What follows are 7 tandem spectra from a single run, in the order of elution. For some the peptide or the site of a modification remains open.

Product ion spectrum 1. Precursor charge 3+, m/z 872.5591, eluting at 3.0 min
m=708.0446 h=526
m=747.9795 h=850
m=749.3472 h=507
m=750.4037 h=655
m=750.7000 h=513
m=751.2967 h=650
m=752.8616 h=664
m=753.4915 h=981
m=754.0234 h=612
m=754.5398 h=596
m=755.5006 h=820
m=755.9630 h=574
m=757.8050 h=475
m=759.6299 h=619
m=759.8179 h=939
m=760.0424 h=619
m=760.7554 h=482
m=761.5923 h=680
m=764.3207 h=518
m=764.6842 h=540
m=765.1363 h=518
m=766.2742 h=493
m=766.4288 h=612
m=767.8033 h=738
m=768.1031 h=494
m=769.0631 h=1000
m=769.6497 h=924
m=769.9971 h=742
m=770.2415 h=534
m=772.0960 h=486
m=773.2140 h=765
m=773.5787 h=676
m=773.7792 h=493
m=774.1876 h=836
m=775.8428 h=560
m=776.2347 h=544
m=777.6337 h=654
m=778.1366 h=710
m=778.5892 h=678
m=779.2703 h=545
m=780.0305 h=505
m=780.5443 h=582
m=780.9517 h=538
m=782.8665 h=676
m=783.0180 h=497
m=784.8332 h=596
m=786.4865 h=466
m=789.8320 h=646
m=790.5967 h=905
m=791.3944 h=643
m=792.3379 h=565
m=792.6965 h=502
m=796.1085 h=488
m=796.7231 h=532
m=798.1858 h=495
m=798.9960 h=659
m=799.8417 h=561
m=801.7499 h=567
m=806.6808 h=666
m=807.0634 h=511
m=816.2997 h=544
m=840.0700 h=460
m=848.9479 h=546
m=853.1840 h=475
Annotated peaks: none
Potential peptides: not identified

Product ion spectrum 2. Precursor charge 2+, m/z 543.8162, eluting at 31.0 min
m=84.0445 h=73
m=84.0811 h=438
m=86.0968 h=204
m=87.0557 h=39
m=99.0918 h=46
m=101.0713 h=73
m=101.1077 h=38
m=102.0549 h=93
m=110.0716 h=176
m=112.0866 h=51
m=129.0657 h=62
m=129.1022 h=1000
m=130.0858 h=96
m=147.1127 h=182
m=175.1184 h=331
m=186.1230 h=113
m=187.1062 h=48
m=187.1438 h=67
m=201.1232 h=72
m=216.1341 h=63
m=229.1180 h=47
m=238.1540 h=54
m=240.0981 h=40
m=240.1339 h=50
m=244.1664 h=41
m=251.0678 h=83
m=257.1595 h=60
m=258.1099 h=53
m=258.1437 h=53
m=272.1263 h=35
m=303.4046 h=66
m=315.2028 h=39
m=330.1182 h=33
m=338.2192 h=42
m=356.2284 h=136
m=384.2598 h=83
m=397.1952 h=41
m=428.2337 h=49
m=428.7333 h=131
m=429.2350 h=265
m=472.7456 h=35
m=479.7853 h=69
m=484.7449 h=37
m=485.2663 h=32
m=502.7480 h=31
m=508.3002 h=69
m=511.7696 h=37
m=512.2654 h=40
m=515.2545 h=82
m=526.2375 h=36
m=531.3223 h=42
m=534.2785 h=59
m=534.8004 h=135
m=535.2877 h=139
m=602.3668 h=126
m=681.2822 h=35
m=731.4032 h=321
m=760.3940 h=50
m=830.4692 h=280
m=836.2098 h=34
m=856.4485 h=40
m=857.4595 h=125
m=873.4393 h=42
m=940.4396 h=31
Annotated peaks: 175.1184 -> y1, 531.3223 -> y4, 602.3668 -> y5, 731.4032 -> y6, 830.4692 -> y7, 479.7853 -> y8^2+, 508.3002 -> y9^2+, 129.0657 -> b2, 257.1595 -> b3, 356.2284 -> b4, 485.2663 -> b5, 240.1339 -> b3-NH3, 338.2192 -> b4-H2O, 101.0713 -> a2, 84.0445 -> immonium E-H2O, 84.0811 -> immonium K-NH3, 101.1077 -> immonium K, 102.0549 -> immonium E, 112.0866 -> immonium R-NH3
Potential peptides:
* AGKVEAEVKR	near certain, 99%
Matched intensity: 36%; Bonds covered: 7 of 9; From protein: Structural maintenance of chromosomes protein 4 (SMC4, Q9NTJ3); Residues: 877-886

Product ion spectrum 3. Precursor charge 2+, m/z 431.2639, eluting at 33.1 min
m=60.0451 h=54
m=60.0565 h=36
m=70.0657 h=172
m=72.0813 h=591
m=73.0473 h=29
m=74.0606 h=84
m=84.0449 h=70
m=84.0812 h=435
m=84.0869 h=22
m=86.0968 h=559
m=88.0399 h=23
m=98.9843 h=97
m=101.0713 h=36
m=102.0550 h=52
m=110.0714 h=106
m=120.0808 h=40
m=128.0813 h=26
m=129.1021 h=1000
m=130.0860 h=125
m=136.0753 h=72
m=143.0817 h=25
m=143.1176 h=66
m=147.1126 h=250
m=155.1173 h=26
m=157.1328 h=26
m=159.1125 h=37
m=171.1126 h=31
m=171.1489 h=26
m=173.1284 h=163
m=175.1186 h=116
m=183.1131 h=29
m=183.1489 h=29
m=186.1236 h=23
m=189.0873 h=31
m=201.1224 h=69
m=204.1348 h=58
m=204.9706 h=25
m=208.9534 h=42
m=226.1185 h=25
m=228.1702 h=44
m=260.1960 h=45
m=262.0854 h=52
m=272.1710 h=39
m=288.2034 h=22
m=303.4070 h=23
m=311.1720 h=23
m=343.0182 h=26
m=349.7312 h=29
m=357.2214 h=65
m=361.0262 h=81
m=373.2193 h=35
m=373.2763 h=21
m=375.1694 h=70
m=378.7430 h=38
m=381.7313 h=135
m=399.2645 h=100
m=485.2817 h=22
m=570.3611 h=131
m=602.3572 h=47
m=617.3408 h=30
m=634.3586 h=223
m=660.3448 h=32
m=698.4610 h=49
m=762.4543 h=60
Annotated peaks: 147.1126 -> y1, 260.1960 -> y2, 373.2763 -> y3, 634.3586 -> y5, 762.4543 -> y6, 381.7313 -> y6^2+, 228.1702 -> b2, 129.1021 -> y1-H2O, 130.0860 -> y1-NH3, 570.3611 -> y5-CH4SO, 349.7312 -> y6-CH4SO^2+, 373.2193 -> y6-NH3^2+, 399.2645 -> parent-CH4SO^2+, 375.1694 -> internal NM[Oxidation]L, 72.0813 -> immonium V, 84.0812 -> immonium K-NH3, 86.0968 -> immonium L/I
Potential peptides:
* VKNM[Oxidation]LLK	near certain, 99%
Matched intensity: 62%; Bonds covered: 5 of 6; From protein: Unconventional myosin-Id (MYO1D, O94832); Residues: 134-140

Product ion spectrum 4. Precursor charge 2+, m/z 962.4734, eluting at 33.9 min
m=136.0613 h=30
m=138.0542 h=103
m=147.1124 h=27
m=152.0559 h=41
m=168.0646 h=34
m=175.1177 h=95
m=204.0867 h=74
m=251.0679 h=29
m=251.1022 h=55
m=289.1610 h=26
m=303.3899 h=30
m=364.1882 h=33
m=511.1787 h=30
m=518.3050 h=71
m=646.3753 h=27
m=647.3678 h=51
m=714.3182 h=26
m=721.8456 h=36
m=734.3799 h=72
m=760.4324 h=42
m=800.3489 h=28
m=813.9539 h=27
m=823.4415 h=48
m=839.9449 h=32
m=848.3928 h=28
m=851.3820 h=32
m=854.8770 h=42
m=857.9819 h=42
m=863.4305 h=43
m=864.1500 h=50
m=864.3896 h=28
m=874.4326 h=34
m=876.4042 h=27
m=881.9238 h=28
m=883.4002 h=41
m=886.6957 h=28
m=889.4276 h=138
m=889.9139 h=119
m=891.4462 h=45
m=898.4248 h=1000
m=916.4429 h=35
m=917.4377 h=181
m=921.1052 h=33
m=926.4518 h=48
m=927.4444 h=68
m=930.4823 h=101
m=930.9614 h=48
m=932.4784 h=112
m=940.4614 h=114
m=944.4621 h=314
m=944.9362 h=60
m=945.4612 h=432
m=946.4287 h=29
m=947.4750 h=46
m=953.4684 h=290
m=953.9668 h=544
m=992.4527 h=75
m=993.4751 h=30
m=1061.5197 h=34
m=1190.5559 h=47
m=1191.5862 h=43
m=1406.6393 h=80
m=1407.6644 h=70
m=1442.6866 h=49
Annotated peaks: 147.1124 -> y1, 518.3050 -> y4, 734.3799 -> y6, 863.4305 -> y7, 992.4527 -> y8, 251.1022 -> b2, 364.1882 -> b3, 932.4784 -> b8, 1061.5197 -> b9, 1190.5559 -> b10, 1406.6393 -> b12, 889.4276 -> b15^2+, 1442.6866 -> y12-NH3, 721.8456 -> y12-NH3^2+, 953.4684 -> parent-H2O^2+, 953.9668 -> parent-NH3^2+
Potential peptides:
* SYLTPVRDEESESQRK	very likely, 90%
Matched intensity: 30%; Bonds covered: 7 of 15; From protein: Protein phosphatase 1 regulatory subunit 12A (PPP1R12A, O14974); Residues: 668-683

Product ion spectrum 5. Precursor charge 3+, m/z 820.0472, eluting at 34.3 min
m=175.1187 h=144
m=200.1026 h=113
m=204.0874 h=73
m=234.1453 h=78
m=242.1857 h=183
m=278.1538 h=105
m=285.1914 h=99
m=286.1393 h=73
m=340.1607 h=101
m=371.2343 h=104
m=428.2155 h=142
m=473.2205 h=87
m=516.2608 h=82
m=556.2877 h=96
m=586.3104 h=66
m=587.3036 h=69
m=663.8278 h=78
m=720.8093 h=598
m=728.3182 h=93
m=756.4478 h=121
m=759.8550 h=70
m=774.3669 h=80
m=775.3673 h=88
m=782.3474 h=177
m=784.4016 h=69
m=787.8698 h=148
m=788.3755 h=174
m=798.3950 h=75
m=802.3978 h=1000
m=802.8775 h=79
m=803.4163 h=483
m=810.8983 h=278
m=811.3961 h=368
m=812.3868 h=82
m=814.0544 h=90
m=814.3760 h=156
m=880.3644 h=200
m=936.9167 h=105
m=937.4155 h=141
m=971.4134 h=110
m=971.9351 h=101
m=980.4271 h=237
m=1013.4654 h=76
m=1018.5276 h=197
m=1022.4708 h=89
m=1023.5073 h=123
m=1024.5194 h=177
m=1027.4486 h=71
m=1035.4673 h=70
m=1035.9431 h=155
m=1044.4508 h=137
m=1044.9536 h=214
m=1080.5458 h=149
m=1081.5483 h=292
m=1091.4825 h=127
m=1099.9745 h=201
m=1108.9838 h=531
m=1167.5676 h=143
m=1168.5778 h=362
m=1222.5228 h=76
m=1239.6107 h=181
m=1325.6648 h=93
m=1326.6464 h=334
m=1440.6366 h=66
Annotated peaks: 278.1538 -> y2, 516.2608 -> y4, 1440.6366 -> y11, 720.8093 -> y11^2+, 880.3644 -> y14^2+, 936.9167 -> y15^2+, 980.4271 -> y16^2+, 1044.4508 -> y17^2+, 1108.9838 -> y18^2+, 242.1857 -> b2, 371.2343 -> b3, 586.3104 -> b5, 1018.5276 -> b9, 971.9351 -> b16^2+, 1022.4708 -> b17^2+, 971.4134 -> y16-H2O^2+, 1035.4673 -> y17-H2O^2+, 1035.9431 -> y17-NH3^2+, 1099.9745 -> y18-H2O^2+, 1013.4654 -> b17-H2O^2+, 814.0544 -> parent-H2O^3+, 814.3760 -> parent-NH3^3+, 937.4155 -> y15^2+ iso1, 1044.9536 -> y17^2+ iso1
Potential peptides:
* LKEQSIFGDHRDEEEETHMK	very likely, 90%
Matched intensity: 38%; Bonds covered: 9 of 19; From protein: Drebrin (DBN1, Q16643); Residues: 251-270

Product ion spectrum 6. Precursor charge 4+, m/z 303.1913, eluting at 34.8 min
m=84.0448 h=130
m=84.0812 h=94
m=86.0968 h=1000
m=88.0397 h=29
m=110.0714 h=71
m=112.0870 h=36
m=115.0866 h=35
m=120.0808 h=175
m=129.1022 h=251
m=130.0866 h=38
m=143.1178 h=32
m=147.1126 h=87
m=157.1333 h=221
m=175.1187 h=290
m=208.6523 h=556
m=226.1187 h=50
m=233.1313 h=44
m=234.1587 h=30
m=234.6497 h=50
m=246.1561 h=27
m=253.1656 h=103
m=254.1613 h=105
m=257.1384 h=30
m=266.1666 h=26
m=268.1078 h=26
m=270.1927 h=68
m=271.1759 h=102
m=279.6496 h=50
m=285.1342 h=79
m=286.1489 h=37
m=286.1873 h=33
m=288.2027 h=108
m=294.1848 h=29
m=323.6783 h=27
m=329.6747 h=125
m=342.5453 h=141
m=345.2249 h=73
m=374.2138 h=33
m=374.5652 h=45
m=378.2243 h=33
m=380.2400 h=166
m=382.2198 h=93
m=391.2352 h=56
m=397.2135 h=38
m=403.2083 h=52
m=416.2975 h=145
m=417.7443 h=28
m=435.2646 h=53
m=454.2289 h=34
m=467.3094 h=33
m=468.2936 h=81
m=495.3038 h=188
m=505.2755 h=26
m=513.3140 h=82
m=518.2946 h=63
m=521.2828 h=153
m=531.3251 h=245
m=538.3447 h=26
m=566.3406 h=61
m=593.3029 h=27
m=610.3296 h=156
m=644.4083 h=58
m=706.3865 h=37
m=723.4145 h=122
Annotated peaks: 175.1187 -> y1, 416.2975 -> y3, 208.6523 -> y3^2+, 531.3251 -> y4, 266.1666 -> y4^2+, 644.4083 -> y5, 435.2646 -> y7^2+, 513.3140 -> y8^2+, 342.5453 -> y8^3+, 380.2400 -> y9^3+, 566.3406 -> b5, 286.1873 -> y2-NH3, 378.2243 -> y6-NH3^2+, 157.1333 -> a2, 538.3447 -> a5, 226.1187 -> internal PQ, 254.1613 -> internal RP, 270.1927 -> internal IR, 382.2198 -> internal RPQ, 454.2289 -> internal PQID, 495.3038 -> internal IRPQ, 84.0448 -> immonium Q-NH3, 84.0812 -> immonium K-NH3, 86.0968 -> immonium L/I, 88.0397 -> immonium D, 112.0870 -> immonium R-NH3
Potential peptides:
* AIRPQIDLKR	near certain, 98%
Matched intensity: 61%; Bonds covered: 7 of 9; From protein: DNA-dependent protein kinase catalytic subunit (PRKDC, P78527); Residues: 255-264

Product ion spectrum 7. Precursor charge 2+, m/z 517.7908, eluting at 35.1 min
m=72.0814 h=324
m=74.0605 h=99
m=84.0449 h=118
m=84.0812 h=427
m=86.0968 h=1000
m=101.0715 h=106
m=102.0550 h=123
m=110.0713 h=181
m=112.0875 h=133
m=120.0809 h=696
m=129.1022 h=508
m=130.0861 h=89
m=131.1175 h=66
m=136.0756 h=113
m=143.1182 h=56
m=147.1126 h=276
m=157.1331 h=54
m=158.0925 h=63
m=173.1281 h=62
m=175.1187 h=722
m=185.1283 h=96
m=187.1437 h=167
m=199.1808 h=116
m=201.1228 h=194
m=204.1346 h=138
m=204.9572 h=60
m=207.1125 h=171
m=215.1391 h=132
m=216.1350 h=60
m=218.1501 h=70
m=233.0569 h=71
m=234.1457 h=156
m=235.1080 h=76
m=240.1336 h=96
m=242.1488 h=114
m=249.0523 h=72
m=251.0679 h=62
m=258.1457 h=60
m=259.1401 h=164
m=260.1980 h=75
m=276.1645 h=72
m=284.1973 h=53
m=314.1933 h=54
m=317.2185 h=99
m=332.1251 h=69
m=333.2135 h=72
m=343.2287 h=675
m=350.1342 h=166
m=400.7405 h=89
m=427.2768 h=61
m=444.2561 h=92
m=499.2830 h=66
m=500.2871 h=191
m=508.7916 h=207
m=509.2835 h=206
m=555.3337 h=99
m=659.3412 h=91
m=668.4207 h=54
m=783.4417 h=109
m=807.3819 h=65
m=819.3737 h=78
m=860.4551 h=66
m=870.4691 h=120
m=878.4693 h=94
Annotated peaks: 175.1187 -> y1, 343.2287 -> y5^2+, 400.7405 -> y6^2+, 444.2561 -> y7^2+, 235.1080 -> b2, 350.1342 -> b3, 860.4551 -> b7, 158.0925 -> y1-NH3, 314.1933 -> y2-NH3, 427.2768 -> y3-NH3, 555.3337 -> y4-NH3, 668.4207 -> y5-NH3, 783.4417 -> y6-NH3, 332.1251 -> b3-H2O, 207.1125 -> a2, 242.1488 -> internal IQ, 84.0449 -> immonium Q-NH3, 86.0968 -> immonium L/I, 101.0715 -> immonium Q, 112.0875 -> immonium R-NH3, 120.0809 -> immonium F
Potential peptides:
* FSDIQIRR	likely, 65%
* another sequence or form	long shot, 35%

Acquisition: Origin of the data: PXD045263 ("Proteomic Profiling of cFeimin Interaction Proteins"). The sample was prepared from Homo sapiens. Adenoviral overexpression of Flag-cFeimin in HSkMC, 48 h differentiation, anti-DYKDDDK agarose pull-down, Coomassie SDS-PAGE, gel regions 50-75 kDa and 75-150 kDa excised for in-gel digestion and LC-MS/MS on Orbitrap Fusion. Conditions of this sample: strain: HSkMC; material: skeletal muscle cells; genotype: overexpression of Flag-tagged cFeimin; treatment: adenoviral infection; bait Flag-cFeimin; time: 48 h differentiation; extract: anti-Flag (DYKDDDK) agarose pull-down; fraction: gel region 75-150 kDa. Peptides were generated by digestion with trypsin. Instrument: Orbitrap Fusion, HCD.